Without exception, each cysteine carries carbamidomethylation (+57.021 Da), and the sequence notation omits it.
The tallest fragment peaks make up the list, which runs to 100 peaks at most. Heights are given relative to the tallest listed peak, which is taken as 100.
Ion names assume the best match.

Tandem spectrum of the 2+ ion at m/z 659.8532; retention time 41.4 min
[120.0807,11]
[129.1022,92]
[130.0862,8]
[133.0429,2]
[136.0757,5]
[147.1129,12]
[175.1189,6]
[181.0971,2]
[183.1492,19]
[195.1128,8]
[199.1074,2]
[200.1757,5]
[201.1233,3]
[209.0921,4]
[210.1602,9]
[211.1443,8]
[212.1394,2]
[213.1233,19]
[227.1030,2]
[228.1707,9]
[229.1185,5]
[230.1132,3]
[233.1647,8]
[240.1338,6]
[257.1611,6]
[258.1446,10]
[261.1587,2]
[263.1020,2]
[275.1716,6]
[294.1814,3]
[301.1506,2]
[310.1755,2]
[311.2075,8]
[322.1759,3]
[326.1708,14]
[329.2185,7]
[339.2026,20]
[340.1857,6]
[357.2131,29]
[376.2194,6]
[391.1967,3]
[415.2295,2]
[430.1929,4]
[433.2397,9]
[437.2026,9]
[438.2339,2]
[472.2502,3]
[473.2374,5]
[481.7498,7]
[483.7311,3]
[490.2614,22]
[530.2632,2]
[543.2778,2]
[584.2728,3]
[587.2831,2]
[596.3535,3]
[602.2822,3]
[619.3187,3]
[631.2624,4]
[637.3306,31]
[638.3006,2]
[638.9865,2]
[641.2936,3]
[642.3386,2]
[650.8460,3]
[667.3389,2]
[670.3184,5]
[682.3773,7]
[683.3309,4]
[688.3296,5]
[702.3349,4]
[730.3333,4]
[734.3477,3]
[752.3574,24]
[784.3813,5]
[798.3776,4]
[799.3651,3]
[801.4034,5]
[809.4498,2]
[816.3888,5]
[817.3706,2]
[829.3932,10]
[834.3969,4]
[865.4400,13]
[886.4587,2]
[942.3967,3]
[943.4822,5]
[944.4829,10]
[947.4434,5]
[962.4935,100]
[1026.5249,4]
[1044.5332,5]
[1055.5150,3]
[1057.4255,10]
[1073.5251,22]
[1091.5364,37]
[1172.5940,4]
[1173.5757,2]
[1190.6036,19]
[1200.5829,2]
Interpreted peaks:
* 147.11 = y1
* 275.17 = y2
* 376.22 = y3
* 433.24 = y4
* 490.26 = y5
* 637.33 = y6
* 752.36 = y7
* 865.44 = y8
* 962.49 = y9
* 481.75 = y9²⁺
* 1091.54 = y10
* 1190.60 = y11
* 228.17 = b2
* 357.21 = b3
* 682.38 = b6
* 415.23 = b7²⁺
* 886.46 = b8
* 943.48 = b9
* 472.25 = b9²⁺
* 1044.53 = b10
* 1172.59 = b11
* 129.10 = y1-H2O
* 130.09 = y1-NH3
* 257.16 = y2-H2O
* 258.14 = y2-NH3
* 473.24 = y5-NH3
* 619.32 = y6-H2O
* 734.35 = y7-H2O
* 944.48 = y9-H2O
* 1073.53 = y10-H2O
* 1173.58 = y11-NH3
* 210.16 = b2-H2O
* 211.14 = b2-NH3
* 339.20 = b3-H2O
* 340.19 = b3-NH3
* 1026.52 = b10-H2O
* 200.18 = a2
* 329.22 = a3
* 650.85 = precursor-H2O²⁺
* 199.11 = int(EP-CO)
* 201.12 = int(VE-CO)
* 209.09 = int(EP-H2O)
* 227.10 = int(EP)
* 229.12 = int(VE)
* 230.11 = int(TQ)
* 263.10 = int(DF)
* 326.17 = int(VEP)
* 530.26 = int(PLDFG)
* 587.28 = int(PLDFGG)
* 120.08 = Imm-F
Call: KVEPLDFGGTQK, almost certain, 99%
Mass error: -0.8 ppm; Intensity explained: 73%; Bonds covered: 11 of 11; From protein: Beta-hexosaminidase subunit beta (HEXB, P07686); Observed mass: 1317.692 Da

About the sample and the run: Species sampled: Homo sapiens. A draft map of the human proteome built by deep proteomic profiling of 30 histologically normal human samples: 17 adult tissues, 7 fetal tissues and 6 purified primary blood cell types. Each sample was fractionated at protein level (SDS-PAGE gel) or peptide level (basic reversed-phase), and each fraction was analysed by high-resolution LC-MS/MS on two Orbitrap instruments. Fragmented using HCD.